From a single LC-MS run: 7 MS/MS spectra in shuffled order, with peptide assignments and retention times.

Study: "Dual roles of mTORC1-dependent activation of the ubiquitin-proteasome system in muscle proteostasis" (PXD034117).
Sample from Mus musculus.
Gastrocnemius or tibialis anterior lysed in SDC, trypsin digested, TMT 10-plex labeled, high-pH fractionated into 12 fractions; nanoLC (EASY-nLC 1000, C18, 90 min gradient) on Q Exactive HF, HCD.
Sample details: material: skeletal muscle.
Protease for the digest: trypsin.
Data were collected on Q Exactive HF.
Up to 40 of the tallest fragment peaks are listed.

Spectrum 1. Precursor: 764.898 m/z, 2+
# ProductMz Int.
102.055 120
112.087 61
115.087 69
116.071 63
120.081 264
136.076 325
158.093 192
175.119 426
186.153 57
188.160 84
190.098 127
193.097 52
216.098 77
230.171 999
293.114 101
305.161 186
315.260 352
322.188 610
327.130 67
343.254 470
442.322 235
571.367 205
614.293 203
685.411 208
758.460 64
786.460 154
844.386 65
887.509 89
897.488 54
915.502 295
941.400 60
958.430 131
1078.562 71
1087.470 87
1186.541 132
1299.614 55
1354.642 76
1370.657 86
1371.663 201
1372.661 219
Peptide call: (+229.16)-LVENTEYEFR
Posterior probability: 0.99
Runners-up: -
Ions assigned: 102.055 -> immonium E | 112.087 -> immonium R-NH3 | 120.081 -> immonium F | 136.076 -> immonium Y | 158.093 -> y1-NH3 | 175.119 -> y1 | 216.098 -> NT internal | 230.171 -> cleaved tag | 293.114 -> EY internal | 305.161 -> y2-NH3 | 315.260 -> a1 | 322.188 -> y2 | 343.254 -> b1 | 442.322 -> b2 | 571.367 -> b3 | 614.293 -> y4 | 685.411 -> b4 | 758.460 -> a5 | 786.460 -> b5 | 844.386 -> y6 | 887.509 -> a6 | 897.488 -> b6-H2O | 915.502 -> b6 | 941.400 -> y7-NH3 | 958.430 -> y7 | 1078.562 -> b7 | 1087.470 -> y8 | 1186.541 -> y9
tR = 49.0 min

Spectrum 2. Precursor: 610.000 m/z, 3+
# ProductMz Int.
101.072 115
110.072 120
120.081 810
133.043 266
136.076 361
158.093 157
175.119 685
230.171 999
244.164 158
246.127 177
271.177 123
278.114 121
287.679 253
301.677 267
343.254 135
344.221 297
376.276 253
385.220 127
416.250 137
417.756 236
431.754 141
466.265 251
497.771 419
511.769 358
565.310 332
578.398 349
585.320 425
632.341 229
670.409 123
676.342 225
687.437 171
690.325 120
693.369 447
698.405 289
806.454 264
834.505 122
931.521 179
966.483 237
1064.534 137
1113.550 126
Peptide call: (+229.16)-RESIFC(+57.02)IQYNIR
Posterior probability: 0.99
Runners-up: -
Ions assigned: 101.072 -> immonium Q | 120.081 -> immonium F | 133.043 -> immonium C(cam) | 136.076 -> immonium Y | 158.093 -> y1-NH3 | 175.119 -> y1 | 230.171 -> cleaved tag | 271.177 -> y2-NH3 | 278.114 -> YN internal | 301.677 -> b3^2 | 385.220 -> y3-NH3 | 431.754 -> b5^2 | 511.769 -> b6^2 | 565.310 -> y4 | 585.320 -> b3-NH3 | 632.341 -> b8^2 | 676.342 -> y5-NH3 | 693.369 -> y5 | 698.405 -> b4-NH3 | 806.454 -> y6 | 966.483 -> y7 | 1113.550 -> y8
tR = 55.4 min

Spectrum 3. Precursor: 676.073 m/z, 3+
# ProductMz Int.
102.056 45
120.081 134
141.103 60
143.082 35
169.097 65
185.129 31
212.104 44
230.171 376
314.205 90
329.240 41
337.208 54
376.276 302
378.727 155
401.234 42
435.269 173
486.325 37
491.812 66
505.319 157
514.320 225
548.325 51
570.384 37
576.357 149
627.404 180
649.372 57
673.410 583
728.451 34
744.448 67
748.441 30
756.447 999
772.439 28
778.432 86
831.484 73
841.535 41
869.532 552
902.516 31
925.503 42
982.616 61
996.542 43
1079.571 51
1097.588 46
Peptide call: (+229.16)-GNLLELLAAASAPAEK(+229.16)
Posterior probability: 0.99
Runners-up: -
Ions assigned: 102.056 -> immonium E | 141.103 -> AP-CO internal | 143.082 -> AA internal | 169.097 -> AP internal | 185.129 -> LA internal | 230.171 -> cleaved tag | 337.208 -> y4^2 | 376.276 -> y1 | 401.234 -> b2 | 486.325 -> a3 | 505.319 -> y2 | 514.320 -> b3 | 576.357 -> y3 | 627.404 -> b4 | 673.410 -> y4 | 728.451 -> a5 | 744.448 -> y5 | 748.441 -> y13-NH3^2 | 756.447 -> b5 | 831.484 -> y6 | 841.535 -> a6 | 869.532 -> b6 | 902.516 -> y7 | 982.616 -> b7
tR = 93.5 min

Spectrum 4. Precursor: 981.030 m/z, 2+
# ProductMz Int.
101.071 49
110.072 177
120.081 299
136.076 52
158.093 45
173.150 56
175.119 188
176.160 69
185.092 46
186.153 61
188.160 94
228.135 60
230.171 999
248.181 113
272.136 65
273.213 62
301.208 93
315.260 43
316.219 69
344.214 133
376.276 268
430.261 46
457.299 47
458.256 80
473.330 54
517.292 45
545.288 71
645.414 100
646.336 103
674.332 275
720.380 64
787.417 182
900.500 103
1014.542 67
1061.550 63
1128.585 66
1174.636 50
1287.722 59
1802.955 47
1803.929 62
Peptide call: (+229.16)-NNSELLNNLGNFINR
Posterior probability: 0.99
Runners-up: -
Ions assigned: 120.081 -> immonium F | 158.093 -> y1-NH3 | 175.119 -> y1 | 228.135 -> LN internal | 230.171 -> cleaved tag | 272.136 -> y2-NH3 | 316.219 -> a1 | 344.214 -> b1 | 430.261 -> a2 | 458.256 -> b2 | 517.292 -> a3 | 545.288 -> b3 | 646.336 -> y5-NH3 | 674.332 -> b4 | 720.380 -> y6 | 787.417 -> b5 | 900.500 -> b6 | 1014.542 -> b7 | 1061.550 -> y9 | 1128.585 -> b8 | 1174.636 -> y10 | 1287.722 -> y11
tR = 73.1 min

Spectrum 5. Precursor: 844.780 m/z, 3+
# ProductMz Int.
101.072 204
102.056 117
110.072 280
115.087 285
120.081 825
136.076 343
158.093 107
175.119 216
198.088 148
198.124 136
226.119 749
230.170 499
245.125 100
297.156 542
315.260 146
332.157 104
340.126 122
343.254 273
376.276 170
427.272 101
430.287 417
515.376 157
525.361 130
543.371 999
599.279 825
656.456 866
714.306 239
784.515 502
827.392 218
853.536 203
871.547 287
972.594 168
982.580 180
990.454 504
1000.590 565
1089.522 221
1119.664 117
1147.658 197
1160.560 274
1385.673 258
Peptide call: (+229.16)-ISLLQSEFPQAVYIDSYSSR
Posterior probability: 0.99
Runners-up: -
Ions assigned: 101.072 -> immonium Q | 102.056 -> immonium E | 120.081 -> immonium F | 136.076 -> immonium Y | 158.093 -> y1-NH3 | 175.119 -> y1 | 198.124 -> PQ-CO internal | 226.119 -> PQ internal | 230.170 -> cleaved tag | 245.125 -> y2-NH3 | 297.156 -> PQA internal | 315.260 -> a1 | 332.157 -> y3-NH3 | 343.254 -> b1 | 430.287 -> b2 | 515.376 -> a3 | 525.361 -> b3-H2O | 543.371 -> b3 | 599.279 -> y5 | 656.456 -> b4 | 714.306 -> y6 | 784.515 -> b5 | 827.392 -> y7 | 853.536 -> b6-H2O | 871.547 -> b6 | 972.594 -> a7 | 982.580 -> b7-H2O | 990.454 -> y8 | 1000.590 -> b7 | 1089.522 -> y9 | 1119.664 -> a8 | 1147.658 -> b8 | 1160.560 -> y10 | 1385.673 -> y12
tR = 86.5 min

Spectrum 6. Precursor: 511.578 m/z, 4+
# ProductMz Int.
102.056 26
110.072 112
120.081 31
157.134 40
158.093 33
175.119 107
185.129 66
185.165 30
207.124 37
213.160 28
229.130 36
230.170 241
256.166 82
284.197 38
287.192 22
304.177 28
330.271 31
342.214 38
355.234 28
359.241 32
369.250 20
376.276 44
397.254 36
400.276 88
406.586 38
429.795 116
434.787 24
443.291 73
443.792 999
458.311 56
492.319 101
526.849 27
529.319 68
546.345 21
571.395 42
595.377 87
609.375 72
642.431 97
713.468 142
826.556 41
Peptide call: (+229.16)-GLEK(+229.16)PPHLAALVLAR
Posterior probability: 0.99
Runners-up: -
Ions assigned: 102.056 -> immonium E | 110.072 -> immonium H | 157.134 -> LA-CO internal | 158.093 -> y1-NH3 | 175.119 -> y1 | 185.129 -> LA internal | 185.165 -> LV-CO internal | 213.160 -> LV internal | 229.130 -> y2-NH3 | 230.170 -> cleaved tag | 256.166 -> LAA internal | 284.197 -> ALV internal | 287.192 -> b1 | 342.214 -> y3-NH3 | 355.234 -> AALV internal | 359.241 -> y3 | 369.250 -> LAAL internal | 400.276 -> b2 | 406.586 -> b7^3 | 434.787 -> b4-H2O^2 | 443.792 -> b4^2 | 458.311 -> y4 | 492.319 -> b5^2 | 529.319 -> b3 | 571.395 -> y5 | 609.375 -> b7^2 | 642.431 -> y6 | 713.468 -> y7 | 826.556 -> y8
tR = 61.4 min

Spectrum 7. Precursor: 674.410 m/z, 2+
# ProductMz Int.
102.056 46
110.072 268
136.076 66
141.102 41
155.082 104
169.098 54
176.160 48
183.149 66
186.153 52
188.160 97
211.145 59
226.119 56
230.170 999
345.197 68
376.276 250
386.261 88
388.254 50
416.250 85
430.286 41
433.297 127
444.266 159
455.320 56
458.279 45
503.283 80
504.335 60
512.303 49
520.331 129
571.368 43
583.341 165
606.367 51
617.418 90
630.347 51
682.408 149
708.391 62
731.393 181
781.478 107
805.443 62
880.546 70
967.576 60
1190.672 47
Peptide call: (+229.16)-WSIDLQK(+229.16)
Posterior probability: 0.99
Runners-up: -
Ions assigned: 230.170 -> cleaved tag | 376.276 -> y1 | 388.254 -> a1 | 416.250 -> b1 | 503.283 -> b2 | 504.335 -> y2 | 617.418 -> y3 | 731.393 -> b4
tR = 59.9 min